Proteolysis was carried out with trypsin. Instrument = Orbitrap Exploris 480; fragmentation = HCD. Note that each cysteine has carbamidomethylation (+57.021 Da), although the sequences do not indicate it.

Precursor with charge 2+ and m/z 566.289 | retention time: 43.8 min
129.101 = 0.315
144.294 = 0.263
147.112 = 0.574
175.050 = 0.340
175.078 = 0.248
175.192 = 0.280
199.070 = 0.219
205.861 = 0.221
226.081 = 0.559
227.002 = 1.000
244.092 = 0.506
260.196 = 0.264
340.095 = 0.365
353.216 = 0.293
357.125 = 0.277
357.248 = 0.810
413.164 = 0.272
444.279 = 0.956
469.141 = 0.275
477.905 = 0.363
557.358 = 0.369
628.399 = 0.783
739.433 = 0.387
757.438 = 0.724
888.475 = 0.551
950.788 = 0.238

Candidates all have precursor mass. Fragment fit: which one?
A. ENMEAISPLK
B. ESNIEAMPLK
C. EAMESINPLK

A fits best.

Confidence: 0.99
Fragment matches:
mz,ion
129.101,y1-H2O
147.112,y1
226.081,b2-H2O
244.092,b2
260.196,y2
357.125,b3-H2O
357.248,y3
444.279,y4
557.358,y5
628.399,y6
739.433,y7-H2O
757.438,y7
888.475,y8